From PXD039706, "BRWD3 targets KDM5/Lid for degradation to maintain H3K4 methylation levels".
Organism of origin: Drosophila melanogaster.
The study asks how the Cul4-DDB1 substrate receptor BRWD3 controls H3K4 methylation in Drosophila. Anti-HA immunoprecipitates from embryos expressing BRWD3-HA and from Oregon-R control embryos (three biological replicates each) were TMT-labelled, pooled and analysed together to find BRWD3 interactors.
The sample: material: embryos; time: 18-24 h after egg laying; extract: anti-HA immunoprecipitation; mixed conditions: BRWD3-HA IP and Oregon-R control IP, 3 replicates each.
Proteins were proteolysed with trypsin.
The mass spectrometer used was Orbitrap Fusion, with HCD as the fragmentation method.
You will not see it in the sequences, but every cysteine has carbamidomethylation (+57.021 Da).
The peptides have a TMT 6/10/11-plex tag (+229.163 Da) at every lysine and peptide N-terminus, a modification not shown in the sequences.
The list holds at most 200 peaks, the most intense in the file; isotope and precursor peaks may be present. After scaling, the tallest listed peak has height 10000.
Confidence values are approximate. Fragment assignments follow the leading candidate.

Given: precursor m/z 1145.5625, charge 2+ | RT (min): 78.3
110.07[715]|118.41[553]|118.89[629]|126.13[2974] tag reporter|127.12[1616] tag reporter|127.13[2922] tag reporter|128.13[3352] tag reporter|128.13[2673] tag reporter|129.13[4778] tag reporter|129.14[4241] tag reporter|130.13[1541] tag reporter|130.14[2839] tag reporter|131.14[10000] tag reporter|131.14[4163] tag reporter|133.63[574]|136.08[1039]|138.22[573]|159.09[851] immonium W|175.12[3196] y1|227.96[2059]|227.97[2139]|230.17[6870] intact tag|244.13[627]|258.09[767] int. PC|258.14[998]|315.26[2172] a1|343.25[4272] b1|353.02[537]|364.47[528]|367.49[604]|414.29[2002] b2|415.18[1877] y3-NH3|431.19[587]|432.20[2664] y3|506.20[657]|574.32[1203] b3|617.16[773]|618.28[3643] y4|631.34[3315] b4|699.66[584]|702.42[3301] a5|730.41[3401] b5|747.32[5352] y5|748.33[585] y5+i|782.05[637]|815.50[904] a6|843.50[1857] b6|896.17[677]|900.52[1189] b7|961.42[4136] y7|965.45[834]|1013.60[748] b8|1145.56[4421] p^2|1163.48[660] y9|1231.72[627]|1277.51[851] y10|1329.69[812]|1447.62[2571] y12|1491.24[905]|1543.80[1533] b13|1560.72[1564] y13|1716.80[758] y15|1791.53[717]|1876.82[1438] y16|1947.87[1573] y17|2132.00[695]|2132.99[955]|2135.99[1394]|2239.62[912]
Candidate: IACGVIGINSDVDEWPCR [99%]
Modifications: only the fixed ones; Chemical formula: C95[13C]4H157N26[15N]O31S2; Bonds covered: 14 of 17; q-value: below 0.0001; Source protein: Isoform 2 of Extracellular superoxide dismutase [Cu-Zn] (Sod3, Q7JR71-2); Location: 173-190; Organism: Drosophila melanogaster; Neutral mass: 2289.110 Da; Residues whose order the peaks leave open: S10-D11, V12-D13, P16-C17